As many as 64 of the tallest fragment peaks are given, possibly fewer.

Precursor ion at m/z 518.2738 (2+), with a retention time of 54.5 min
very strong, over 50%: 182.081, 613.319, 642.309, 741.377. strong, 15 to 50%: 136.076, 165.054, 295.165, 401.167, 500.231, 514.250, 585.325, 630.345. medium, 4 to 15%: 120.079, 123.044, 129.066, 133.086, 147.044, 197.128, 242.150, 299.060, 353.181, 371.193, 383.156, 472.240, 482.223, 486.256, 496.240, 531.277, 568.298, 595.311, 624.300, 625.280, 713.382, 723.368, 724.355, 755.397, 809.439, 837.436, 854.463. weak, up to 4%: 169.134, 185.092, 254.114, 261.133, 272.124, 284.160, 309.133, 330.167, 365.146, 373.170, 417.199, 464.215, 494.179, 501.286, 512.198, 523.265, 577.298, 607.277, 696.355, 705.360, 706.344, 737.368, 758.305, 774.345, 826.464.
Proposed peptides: {"VPSSELQIY": "very high"}
Modified residues: none
Molecular formula: C47H74N10O16
Theoretical neutral mass: 1034.5284 Da
Precursor error: +4.5 ppm
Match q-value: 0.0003
Protein match: Histone deacetylase complex subunit SAP18 (SAP18, O00422)
Location: 51-59
Neutral mass: 1034.533 Da
Residues the ladder does not order: V1-P2
Ions assigned:
mz,ion
182.081,y1
295.165,y2
197.128,b2
284.160,b3
371.193,b4
500.231,b5
613.319,b6
741.377,b7
854.463,b8
353.181,b4-H2O
482.223,b5-H2O
595.311,b6-H2O
723.368,b7-H2O
724.355,b7-NH3
837.436,b8-NH3
169.134,a2
472.240,a5
585.325,a6
713.382,a7
826.464,a8
185.092,int PS
242.150,int LQ
254.114,int PSS-H2O
272.124,int PSS
330.167,int SEL
401.167,int PSSE
417.199,int SSEL
514.250,int PSSEL
642.309,int PSSELQ
136.076,immonium Y

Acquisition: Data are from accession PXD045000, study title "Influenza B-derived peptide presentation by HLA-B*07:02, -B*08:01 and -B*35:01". The sample was prepared from Homo sapiens. Recorded for this sample: strain: C1R.B*35:01; material: B-lymphoblastoid cells; genotype: transfected with HLA-B*35:01; treatment: uninfected; extract: HLA class I peptides immunopurified with W6/32 antibody; fraction: pool 8. The peptides went into the measurement without being digested by a protease. The instrument in this experiment was Q Exactive.